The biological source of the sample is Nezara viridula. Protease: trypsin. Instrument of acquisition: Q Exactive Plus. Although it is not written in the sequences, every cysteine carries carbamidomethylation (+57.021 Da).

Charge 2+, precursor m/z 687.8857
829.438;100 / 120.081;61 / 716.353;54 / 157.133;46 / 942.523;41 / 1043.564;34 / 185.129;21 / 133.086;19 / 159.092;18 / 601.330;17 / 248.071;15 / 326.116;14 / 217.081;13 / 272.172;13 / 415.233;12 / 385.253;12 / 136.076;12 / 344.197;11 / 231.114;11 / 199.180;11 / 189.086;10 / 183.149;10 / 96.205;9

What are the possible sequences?
ALFTLLDSELPR
Confidence: 99%

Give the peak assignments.
y2+ 272.172
y3+ 385.253
y5+ 601.330
y6+ 716.353
y7+ 829.438
y8+ 942.523
y9+ 1043.564
b2+ 185.129
b4-H2O+ 415.233
a2+ 157.133
int SE-CO 189.086
int SE 217.081
imm(F) 120.081

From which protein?
HEAT repeat-containing protein 5A (NEZAVI_LOCUS11422, A0A9P0MU54), residues 1521 to 1532.